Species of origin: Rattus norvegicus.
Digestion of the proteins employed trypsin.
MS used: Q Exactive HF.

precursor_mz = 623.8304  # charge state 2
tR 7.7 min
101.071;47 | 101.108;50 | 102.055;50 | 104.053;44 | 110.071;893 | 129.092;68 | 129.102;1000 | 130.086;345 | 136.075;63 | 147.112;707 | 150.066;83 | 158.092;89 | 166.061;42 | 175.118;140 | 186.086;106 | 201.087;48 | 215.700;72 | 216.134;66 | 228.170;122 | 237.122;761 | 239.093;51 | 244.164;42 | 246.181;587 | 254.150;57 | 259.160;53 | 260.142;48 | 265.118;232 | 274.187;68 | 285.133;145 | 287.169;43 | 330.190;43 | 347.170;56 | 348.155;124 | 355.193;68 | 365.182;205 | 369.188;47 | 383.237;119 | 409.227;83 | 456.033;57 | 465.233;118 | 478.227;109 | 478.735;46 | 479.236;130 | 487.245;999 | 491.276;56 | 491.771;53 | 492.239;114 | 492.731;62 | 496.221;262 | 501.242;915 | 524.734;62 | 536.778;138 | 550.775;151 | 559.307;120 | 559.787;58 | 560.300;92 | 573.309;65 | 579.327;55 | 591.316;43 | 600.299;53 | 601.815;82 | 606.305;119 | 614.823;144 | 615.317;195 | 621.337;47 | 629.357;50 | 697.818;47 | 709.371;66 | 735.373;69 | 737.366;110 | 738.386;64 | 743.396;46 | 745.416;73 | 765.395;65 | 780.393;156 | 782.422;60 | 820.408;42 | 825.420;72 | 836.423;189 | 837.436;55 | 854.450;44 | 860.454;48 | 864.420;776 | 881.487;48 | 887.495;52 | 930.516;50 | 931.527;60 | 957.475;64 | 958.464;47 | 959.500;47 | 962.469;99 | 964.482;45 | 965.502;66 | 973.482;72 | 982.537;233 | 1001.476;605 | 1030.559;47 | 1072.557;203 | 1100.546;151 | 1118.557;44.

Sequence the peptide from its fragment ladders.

The neutral mass calculated from the precursor m/z 623.8304 and charge 2+ is 1245.646 Da.

The y series goes from the C-terminus, and its starting value is water plus a proton (19.018):
y1 147.112: +128.094 = K
y2 246.181: +99.069 = V
y3 383.237: +137.056 = H
y? 782.422: +399.185 = an open gap
y? 881.487: +99.065 = V
y? 982.537: +101.050 = T
Delta mass, final y ion to intact peptide (MH+): 264.12 = maybe T + Y; order not shown

b series (read from the N-terminus; start 1.007, a proton):
b2 265.118: +264.111 = maybe T + Y; order not shown
b4 465.233: +200.115 = maybe L/I + S, or T + V; order not shown
b5 621.337: +156.104 = R
b6 735.373: +114.036 = N
b7 864.420: +129.047 = E
b8 1001.476: +137.056 = H
b9 1100.546: +99.070 = V
From: last b ion; to: whole peptide (MH+ - H2O); difference: 128.10 = K

From these steps alone: {264.111}TVRNEHVK.

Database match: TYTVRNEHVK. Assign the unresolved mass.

TY weighs 264.111, for the gap of 264.111.
Total: 1245.647 Da calculated, 1245.646 Da from the precursor.

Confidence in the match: 99%
Explained peaks: 147.112 y1 +K, 246.181 y2 +V, 383.237 y3 +H, 782.422 y6 +RNE, 881.487 y7 +V, 982.537 y8 +T, 491.771 y8++, 573.309 y9++ +Y, 265.118 b2 +TY, 465.233 b4 +TV, 621.337 b5 +R, 735.373 b6 +N, 864.420 b7 +E, 1001.476 b8 +H, 501.242 b8++, 1100.546 b9 +V, 550.775 b9++, 129.102 y1-H2O, 130.086 y1-NH3, 228.170 y2-H2O, 765.395 y6-NH3, 965.502 y8-NH3, 348.155 b3-H2O, 492.239 b8-H2O++, 492.731 b8-NH3++, 237.122 a2, 836.423 a7, 973.482 a8, 1072.557 a9, 614.823 p-H2O++, 615.317 p-NH3++, 101.108 immonium K, 102.055 immonium E, 110.071 immonium H, 136.075 immonium Y